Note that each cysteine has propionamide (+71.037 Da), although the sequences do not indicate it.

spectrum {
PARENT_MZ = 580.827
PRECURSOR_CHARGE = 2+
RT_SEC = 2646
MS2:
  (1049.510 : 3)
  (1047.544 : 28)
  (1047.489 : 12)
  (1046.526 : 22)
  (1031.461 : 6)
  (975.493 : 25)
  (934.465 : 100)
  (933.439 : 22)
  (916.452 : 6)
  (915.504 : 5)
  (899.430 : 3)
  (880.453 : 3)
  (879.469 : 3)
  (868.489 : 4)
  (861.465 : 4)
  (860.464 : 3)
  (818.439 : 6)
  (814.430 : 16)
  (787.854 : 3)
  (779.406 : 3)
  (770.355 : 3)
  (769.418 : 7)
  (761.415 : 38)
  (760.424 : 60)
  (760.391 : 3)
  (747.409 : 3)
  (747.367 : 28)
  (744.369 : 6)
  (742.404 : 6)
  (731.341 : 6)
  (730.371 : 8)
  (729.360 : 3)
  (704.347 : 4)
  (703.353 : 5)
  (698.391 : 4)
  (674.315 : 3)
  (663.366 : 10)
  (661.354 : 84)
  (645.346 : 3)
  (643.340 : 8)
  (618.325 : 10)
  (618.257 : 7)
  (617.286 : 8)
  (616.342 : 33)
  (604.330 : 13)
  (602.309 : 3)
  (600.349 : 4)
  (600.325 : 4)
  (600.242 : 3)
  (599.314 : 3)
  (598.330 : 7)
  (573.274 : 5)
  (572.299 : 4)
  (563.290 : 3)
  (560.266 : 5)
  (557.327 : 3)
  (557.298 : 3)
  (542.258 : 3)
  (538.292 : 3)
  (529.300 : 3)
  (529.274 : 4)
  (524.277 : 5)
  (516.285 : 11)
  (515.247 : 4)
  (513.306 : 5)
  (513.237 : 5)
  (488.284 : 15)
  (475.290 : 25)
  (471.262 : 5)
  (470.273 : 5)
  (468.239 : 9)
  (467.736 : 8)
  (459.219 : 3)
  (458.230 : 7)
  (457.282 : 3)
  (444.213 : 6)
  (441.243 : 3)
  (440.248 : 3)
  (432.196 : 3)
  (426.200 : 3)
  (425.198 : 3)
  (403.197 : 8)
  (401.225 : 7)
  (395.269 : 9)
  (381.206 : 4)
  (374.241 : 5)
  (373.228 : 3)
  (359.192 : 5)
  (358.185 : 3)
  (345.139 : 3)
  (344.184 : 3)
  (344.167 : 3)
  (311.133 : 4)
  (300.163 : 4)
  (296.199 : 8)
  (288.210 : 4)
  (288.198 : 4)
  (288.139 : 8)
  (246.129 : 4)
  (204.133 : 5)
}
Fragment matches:
- y2 +GK, 204.133
- y4 +GI, 374.241
- y5 +T, 475.290
- y6 +E, 604.330
- y7 +G, 661.354
- y8 +V, 760.424
- y9 +C, 934.465
- y9²⁺, 467.736
- y10 +L, 1047.544
- y10²⁺, 524.277
- b3 +ILC, 401.225
- y5-H2O, 457.282
- y7-H2O, 643.340
- y8-H2O, 742.404
- y9-H2O, 916.452
- y9-NH3²⁺, 459.219
- a3, 373.228
- parent-NH3²⁺, 572.299
- int. LC, 288.139
- int. GETG, 345.139
- y9²⁺ isotope, 468.239
Matches: {"ILCVGETGIGK": "50%", "ILCVGETGLGK": "50%"}
Mass alone cannot separate the I and L versions.
Measured neutral mass: 1159.639 Da

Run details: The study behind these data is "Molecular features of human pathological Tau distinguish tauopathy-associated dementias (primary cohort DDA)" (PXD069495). organism=Homo sapiens. Experimental condition: material: cerebral cortex; clinical group: Alzheimer disease; extract: sarkosyl-insoluble fraction. Proteolysis was carried out with trypsin. Instrument used: timsTOF Pro.